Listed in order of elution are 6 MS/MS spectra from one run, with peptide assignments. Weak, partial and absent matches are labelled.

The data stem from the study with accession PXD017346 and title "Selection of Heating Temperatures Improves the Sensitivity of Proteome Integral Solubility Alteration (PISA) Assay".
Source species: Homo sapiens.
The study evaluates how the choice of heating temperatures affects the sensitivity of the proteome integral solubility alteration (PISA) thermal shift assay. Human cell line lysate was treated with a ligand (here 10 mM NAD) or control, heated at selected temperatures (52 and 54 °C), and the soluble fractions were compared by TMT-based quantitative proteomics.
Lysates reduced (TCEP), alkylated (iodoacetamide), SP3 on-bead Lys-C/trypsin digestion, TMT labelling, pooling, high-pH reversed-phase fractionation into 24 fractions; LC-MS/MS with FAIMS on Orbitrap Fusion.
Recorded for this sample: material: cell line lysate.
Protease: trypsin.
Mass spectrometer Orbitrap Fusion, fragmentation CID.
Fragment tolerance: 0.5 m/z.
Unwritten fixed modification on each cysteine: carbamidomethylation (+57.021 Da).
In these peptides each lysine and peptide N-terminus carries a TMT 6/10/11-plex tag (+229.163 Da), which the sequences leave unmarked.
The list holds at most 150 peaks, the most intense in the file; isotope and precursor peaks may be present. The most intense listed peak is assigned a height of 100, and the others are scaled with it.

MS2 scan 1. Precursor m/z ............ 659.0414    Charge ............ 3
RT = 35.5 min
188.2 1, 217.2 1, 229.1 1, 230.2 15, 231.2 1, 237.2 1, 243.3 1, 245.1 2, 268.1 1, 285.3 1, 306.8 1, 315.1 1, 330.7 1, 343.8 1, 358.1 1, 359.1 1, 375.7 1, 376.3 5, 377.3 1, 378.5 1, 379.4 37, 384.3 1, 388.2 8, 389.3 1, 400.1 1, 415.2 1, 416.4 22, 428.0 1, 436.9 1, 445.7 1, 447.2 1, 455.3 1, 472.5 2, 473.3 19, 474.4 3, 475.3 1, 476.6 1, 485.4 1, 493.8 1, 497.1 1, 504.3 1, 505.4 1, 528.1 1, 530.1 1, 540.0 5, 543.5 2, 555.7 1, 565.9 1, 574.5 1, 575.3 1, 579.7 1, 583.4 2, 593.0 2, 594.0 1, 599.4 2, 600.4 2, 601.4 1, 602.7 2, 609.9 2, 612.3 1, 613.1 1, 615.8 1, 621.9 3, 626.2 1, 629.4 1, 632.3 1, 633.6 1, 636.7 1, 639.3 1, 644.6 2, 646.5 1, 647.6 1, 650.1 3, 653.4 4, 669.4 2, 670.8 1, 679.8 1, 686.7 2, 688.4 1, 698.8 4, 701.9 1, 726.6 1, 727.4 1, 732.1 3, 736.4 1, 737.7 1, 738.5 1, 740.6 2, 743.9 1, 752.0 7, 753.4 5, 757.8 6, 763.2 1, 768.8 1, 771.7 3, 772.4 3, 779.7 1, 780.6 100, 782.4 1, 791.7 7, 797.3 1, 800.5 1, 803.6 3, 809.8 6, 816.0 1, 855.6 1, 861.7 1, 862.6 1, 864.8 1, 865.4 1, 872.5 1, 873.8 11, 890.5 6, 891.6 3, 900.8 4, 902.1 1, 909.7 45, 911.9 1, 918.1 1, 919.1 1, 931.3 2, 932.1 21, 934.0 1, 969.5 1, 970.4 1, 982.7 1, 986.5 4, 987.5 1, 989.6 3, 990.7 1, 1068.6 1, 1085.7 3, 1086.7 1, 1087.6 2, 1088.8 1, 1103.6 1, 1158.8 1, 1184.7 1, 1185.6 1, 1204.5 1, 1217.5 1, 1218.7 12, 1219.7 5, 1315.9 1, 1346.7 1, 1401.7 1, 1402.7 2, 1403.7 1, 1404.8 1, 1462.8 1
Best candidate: WPFMVVNDAGRPK
Estimated confidence: 0.99
Lower-ranked matches: none close
What each peak is: 780.6 = y12^2, 379.4 = y5^2, 416.4 = b1, 473.3 = y2, 1218.7 = b8, 388.2 = a1, 752.0 = b11^2, 890.5 = b5, 376.3 = y1, 1219.7 = b8+i, 653.4 = parent-18^3, 986.5 = y7, 989.6 = b6, 732.1 = y11^2, 474.4 = y2+i, 891.6 = b5+i, 1085.7 = y8, 593.0 = y9^2, 1086.7 = y8+i, 377.3 = y1+i, 990.7 = b6+i, 987.5 = y7+i

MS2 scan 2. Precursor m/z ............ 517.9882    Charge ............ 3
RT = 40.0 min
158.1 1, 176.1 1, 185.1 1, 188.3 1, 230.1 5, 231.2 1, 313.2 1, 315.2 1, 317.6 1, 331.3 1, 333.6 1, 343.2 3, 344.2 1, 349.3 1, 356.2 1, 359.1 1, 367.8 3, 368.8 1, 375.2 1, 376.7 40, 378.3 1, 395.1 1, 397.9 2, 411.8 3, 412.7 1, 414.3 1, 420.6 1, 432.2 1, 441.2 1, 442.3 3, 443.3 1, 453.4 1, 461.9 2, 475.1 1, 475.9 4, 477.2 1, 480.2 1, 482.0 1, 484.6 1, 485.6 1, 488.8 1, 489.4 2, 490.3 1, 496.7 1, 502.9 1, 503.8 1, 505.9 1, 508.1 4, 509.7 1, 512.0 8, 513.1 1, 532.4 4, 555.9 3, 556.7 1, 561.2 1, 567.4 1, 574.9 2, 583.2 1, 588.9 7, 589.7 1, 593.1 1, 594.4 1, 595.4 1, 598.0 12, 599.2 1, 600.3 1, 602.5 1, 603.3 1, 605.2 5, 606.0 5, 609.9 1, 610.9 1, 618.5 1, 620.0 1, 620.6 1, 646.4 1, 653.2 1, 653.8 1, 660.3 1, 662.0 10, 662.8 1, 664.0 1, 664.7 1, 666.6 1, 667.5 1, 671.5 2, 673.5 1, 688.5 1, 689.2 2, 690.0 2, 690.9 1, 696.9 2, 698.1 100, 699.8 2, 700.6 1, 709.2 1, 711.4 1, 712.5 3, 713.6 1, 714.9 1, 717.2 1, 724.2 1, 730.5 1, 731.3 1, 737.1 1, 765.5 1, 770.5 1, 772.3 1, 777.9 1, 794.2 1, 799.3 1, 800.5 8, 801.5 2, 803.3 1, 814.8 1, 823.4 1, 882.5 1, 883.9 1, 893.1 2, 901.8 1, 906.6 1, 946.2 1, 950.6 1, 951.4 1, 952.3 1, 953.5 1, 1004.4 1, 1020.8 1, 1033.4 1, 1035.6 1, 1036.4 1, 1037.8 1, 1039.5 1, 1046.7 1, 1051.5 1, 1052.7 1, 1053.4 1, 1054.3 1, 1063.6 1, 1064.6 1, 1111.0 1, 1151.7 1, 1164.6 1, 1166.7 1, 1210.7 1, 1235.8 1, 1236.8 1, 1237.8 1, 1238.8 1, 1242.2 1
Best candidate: LVASAEQLLK with a sodium ion in place of a proton (+21.982 Da) (unlocalised)
Estimated confidence: 0.90
Lower-ranked matches: none close
What each peak is: 588.9 = b9^2, 605.2 = y9^2, 475.9 = b7^2, 532.4 = b8^2, 555.9 = y8^2, 411.8 = b6^2, 343.2 = b1, 712.5 = y4-18, 442.3 = b2, 713.6 = y4-18+i, 443.3 = b2+i

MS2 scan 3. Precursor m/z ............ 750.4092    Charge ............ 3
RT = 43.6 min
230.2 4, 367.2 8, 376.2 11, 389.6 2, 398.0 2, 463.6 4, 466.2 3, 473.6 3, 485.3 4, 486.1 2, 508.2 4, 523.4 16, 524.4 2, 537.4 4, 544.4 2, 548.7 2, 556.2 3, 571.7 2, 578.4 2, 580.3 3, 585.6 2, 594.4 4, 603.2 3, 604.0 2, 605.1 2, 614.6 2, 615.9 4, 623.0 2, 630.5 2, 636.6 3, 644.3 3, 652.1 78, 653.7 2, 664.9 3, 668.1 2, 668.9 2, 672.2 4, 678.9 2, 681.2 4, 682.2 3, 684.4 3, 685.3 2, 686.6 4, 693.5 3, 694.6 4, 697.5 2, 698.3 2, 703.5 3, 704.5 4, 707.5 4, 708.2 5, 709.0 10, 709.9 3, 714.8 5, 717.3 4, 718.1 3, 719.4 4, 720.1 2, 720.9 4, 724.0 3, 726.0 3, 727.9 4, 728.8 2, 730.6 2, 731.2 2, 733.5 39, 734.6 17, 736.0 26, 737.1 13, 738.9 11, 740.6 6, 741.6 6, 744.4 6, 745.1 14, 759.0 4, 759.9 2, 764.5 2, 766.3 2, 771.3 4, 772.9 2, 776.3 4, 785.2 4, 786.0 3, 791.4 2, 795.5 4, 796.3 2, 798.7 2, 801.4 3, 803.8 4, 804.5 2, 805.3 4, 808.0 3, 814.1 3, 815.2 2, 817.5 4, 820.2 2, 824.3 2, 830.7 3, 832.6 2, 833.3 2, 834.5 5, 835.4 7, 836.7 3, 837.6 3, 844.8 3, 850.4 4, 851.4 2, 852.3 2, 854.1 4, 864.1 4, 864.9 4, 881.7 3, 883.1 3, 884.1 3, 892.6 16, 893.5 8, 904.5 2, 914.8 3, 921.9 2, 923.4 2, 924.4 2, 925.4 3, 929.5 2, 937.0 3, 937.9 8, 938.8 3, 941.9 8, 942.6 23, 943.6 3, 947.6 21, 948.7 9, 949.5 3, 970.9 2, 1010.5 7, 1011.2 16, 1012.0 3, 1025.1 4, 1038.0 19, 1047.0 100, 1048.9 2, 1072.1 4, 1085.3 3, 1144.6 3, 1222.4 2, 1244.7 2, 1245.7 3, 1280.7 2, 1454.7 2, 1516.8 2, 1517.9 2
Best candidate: unassigned

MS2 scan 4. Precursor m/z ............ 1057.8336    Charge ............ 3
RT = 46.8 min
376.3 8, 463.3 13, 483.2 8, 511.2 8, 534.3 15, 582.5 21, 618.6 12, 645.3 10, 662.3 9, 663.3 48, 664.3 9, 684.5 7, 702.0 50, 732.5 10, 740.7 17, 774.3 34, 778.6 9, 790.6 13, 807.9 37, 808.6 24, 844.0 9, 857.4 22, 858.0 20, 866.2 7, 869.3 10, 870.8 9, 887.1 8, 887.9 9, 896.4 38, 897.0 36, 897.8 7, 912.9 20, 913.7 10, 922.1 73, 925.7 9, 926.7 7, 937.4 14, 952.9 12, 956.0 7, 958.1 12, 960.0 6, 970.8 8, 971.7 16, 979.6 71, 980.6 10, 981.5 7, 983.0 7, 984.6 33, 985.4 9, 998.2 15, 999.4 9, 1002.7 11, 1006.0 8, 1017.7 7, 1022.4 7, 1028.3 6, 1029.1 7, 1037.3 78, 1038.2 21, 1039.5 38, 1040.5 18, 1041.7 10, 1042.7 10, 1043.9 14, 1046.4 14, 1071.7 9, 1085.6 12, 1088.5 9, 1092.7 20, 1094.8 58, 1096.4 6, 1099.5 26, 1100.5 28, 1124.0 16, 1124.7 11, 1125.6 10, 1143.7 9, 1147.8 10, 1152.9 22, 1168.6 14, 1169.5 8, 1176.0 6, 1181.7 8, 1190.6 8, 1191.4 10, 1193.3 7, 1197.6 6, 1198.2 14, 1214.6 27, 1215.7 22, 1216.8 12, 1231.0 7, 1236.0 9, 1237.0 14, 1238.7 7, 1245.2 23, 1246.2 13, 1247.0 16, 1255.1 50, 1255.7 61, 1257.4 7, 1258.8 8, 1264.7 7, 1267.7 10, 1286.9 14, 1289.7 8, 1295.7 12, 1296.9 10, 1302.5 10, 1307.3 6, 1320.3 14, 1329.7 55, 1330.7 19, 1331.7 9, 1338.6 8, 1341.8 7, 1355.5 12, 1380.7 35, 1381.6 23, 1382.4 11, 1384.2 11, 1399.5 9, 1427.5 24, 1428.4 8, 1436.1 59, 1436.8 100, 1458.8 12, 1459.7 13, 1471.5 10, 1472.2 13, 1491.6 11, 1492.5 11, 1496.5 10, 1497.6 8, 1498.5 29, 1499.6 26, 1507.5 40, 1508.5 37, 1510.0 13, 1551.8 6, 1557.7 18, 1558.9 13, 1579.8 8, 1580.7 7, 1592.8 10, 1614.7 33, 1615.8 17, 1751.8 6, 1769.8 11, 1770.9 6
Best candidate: unassigned

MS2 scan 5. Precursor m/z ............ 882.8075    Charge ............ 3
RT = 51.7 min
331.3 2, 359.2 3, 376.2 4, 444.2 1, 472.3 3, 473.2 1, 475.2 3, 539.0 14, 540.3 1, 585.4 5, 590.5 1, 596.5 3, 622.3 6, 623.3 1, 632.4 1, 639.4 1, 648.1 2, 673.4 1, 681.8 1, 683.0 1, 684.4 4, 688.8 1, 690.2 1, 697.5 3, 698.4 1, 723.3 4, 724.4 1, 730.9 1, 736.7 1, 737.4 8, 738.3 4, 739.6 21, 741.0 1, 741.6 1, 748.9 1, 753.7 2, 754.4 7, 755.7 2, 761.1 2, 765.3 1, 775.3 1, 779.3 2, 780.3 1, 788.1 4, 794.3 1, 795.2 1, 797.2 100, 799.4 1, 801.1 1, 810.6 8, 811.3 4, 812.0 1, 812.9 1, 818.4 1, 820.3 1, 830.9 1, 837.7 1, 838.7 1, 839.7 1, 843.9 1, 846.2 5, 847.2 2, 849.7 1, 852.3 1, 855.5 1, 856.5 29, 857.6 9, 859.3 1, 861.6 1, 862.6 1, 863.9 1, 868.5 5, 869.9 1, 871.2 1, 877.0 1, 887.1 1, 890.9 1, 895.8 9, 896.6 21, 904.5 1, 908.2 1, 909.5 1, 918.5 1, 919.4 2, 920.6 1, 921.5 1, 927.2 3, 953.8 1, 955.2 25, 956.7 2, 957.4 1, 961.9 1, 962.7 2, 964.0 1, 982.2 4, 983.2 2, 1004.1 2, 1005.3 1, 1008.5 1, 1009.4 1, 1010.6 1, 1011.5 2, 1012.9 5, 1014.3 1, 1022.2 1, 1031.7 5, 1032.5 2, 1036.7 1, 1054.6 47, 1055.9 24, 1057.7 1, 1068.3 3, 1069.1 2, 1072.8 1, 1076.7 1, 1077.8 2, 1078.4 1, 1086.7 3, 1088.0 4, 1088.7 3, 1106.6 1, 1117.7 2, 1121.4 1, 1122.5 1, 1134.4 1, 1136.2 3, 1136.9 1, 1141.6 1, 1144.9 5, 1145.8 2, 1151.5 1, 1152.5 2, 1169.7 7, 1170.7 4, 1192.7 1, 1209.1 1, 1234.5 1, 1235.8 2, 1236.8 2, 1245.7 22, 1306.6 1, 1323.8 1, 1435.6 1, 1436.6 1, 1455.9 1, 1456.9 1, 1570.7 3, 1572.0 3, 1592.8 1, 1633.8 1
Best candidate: not identified

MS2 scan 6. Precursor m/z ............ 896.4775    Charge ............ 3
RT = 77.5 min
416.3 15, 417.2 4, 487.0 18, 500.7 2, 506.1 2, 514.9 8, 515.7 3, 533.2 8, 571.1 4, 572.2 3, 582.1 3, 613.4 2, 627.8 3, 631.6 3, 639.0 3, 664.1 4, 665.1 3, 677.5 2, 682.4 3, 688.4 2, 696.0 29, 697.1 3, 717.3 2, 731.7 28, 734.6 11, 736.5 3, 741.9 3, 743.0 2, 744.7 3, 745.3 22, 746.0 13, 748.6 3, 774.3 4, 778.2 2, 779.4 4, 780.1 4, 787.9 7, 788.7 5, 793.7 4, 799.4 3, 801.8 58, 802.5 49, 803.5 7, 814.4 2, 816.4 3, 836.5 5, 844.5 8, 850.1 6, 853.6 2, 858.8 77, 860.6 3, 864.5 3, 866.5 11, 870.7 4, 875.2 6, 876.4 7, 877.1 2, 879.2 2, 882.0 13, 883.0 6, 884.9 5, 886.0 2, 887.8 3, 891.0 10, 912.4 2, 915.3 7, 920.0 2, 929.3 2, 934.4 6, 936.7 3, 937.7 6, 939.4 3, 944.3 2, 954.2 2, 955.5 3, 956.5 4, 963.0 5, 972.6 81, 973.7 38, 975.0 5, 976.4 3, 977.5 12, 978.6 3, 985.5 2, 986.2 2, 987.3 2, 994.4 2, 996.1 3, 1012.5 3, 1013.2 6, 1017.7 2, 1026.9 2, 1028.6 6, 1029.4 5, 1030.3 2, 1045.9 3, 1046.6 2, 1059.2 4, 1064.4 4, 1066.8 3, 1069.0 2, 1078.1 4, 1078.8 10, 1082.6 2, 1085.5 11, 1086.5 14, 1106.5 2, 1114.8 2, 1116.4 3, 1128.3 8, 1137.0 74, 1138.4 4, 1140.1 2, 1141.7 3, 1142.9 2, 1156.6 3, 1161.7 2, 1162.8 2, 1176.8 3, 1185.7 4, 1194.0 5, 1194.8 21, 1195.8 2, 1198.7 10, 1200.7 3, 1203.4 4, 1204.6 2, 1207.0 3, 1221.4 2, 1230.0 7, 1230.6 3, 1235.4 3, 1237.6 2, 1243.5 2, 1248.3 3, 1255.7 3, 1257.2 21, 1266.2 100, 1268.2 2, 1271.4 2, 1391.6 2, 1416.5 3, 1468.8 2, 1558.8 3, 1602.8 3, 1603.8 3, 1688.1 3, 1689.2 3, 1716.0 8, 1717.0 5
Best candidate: unassigned